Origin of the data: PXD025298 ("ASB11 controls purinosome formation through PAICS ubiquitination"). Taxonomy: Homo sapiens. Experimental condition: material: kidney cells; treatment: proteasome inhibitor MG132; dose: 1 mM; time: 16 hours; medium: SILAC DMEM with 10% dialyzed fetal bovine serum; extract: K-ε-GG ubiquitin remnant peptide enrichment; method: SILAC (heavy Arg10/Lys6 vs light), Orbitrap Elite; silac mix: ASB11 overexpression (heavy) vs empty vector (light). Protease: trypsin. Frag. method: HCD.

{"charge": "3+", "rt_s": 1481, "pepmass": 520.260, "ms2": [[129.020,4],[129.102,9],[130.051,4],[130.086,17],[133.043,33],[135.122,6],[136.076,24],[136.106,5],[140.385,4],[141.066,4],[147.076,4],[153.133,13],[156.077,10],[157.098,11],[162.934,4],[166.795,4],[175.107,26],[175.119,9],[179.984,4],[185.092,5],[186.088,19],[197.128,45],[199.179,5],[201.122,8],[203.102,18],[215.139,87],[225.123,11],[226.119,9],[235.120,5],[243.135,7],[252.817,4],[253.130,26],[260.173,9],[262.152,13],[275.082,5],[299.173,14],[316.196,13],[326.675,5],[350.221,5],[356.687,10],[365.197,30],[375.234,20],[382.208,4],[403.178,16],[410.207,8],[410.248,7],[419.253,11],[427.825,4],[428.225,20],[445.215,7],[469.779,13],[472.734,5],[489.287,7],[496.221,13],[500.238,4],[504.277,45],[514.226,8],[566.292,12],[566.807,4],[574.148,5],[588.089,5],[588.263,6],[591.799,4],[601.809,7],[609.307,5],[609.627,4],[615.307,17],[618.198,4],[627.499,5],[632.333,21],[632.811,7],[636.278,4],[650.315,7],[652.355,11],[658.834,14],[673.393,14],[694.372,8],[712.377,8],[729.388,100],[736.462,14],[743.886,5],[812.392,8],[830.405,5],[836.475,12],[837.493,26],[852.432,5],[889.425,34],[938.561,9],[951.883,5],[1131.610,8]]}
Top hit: EIGQK(gg)C(cam)PQELSR
Confidence in the match: 99%
Next best: n/a
PTMs: a diglycine remnant of ubiquitin on K5 and carbamidomethylation on C6 | Intensity explained: 54% | Backbone bonds with an ion: 9 of 11 | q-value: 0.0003 | Source protein: Condensin complex subunit 1 (NCAPD2, Q15021) | Protein's organism: Homo sapiens | Precursor neutral mass: 1557.758 Da
Interpreted peaks: y1 +R at 175.119; y2 +S at 262.152; y3 +L at 375.234; y4 +E at 504.277; y5 +Q at 632.333; y6 +P at 729.388; y6++ at 365.197; y7 +C(cam) at 889.425; y7++ at 445.215; y8++ +K(gg) at 566.292; y10++ +GQ at 658.834; b2 +EI at 243.135; b4 +GQ at 428.225; b6 +K(gg)C(cam) at 830.405; y5-NH3 at 615.307; y6-NH3 at 712.377; y6-NH3++ at 356.687; y10-NH3++ at 650.315; b2-H2O at 225.123; b4-H2O at 410.207; b5-H2O at 652.355; b5-H2O++ at 326.675; b6-H2O at 812.392; a2 at 215.139; int GQ at 186.088; int LS at 201.122; int PQ at 226.119; int IGQ at 299.173; int K(gg)C(cam) at 403.178; int GQK(gg)C(cam) at 588.263; imm C(cam) at 133.043